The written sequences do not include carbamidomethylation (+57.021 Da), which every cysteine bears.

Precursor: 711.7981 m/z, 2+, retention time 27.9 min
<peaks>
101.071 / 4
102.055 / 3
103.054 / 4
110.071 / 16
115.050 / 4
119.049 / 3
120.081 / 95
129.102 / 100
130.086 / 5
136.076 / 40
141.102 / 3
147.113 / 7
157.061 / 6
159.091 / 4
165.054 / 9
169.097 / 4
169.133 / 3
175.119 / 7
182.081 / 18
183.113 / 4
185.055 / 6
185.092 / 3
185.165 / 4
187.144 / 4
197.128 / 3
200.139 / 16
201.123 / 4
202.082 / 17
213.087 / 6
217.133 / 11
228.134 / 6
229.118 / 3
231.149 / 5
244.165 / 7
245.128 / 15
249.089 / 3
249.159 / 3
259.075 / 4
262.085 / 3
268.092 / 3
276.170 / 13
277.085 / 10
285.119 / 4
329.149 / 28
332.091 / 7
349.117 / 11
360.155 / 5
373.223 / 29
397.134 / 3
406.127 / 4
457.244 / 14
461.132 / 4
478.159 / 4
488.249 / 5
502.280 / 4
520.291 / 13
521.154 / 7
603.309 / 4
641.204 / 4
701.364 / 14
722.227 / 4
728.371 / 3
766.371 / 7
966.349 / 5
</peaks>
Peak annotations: 182.081 = y1 +Y; 329.149 = y2 +F; 457.244 = y3 +K; 701.364 = y5 +PF; 202.082 = b2 +SN; 349.117 = b3 +M(ox); 478.159 = b4 +E; 722.227 = b6 +ED; 966.349 = b8 +PF; 185.055 = b2-NH3; 285.119 = b3-CH4SO; 332.091 = b3-NH3; 461.132 = b4-NH3; 360.155 = int. DPF; 373.223 = int. PFK; 406.127 = int. M(ox)EE; 488.249 = int. DPFK; 520.291 = int. PFKF; 521.154 = int. M(ox)EED; 102.055 = imm(E); 120.081 = imm(F); 136.076 = imm(Y)
Possible sequences:
1. SNM(ox)EEDPFKFY (99%)
Chemical formula: C64H87N13O22S | Calculated monoisotopic mass: 1421.5809 Da | Explained intensity: 50% | Cleavages seen: 7 of 10 | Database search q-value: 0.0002 | Protein's organism: Acetivibrio thermocellus | Neutral mass: 1421.582 Da

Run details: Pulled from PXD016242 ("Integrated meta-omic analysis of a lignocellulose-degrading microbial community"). The proteins were cleaved with trypsin. Note that the data were acquired on Q Exactive with HCD fragmentation.